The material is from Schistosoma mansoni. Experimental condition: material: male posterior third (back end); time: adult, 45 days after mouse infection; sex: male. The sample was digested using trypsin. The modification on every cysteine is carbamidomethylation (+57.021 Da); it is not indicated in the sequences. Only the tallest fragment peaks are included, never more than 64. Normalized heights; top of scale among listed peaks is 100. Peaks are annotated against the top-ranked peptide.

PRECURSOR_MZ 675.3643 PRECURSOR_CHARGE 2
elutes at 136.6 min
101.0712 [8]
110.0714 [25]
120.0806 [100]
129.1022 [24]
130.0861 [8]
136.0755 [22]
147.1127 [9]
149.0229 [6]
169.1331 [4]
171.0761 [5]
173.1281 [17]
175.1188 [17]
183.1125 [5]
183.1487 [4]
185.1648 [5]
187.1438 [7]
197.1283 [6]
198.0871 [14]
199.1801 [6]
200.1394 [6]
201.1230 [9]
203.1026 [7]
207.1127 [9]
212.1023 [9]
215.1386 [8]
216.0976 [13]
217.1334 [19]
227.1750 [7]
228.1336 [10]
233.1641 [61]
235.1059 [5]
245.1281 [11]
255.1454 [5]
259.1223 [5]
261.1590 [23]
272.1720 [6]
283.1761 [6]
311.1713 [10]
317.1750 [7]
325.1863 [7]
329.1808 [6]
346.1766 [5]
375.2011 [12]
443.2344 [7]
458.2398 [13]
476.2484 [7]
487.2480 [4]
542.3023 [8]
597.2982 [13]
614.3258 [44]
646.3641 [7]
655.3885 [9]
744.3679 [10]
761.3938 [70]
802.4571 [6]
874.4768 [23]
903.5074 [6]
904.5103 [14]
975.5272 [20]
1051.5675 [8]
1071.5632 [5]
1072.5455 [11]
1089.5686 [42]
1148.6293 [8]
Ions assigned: imm F at 120.0806 | y6 at 761.3938 | a2 at 233.1641 | y5 at 614.3258 | y9 at 1089.5686 | y7 at 874.4768 | b2 at 261.1590 | y8 at 975.5272 | FP-CO internal at 217.1334 | NT-H2O internal at 198.0871 | NT internal at 216.0976 | b4-H2O at 458.2398 | y5-NH3 at 597.2982 | b3 at 375.2011 | FP internal at 245.1281 | y9-NH3 at 1072.5455 | INT-H2O internal at 311.1713 | y6-NH3 at 744.3679 | IN internal at 228.1336 | PN internal at 212.1023 | TI internal at 215.1386 | TI-CO internal at 187.1438 | b4 at 476.2484 | PNL internal at 325.1863 | INT internal at 329.1808 | TI-H2O internal at 197.1283 | IN-CO internal at 200.1394 | y9-H2O at 1071.5632
Call: FINTIFPNLRD
How sure: firm
PTMs: none
Molecular formula: C63H96N16O17
Calculated monoisotopic mass: 1348.7139 Da
Precursor mass error: +0.1 ppm
Share of listed intensity explained: 65%
Order not fixed by the main ion series: F1-I2, P7-D11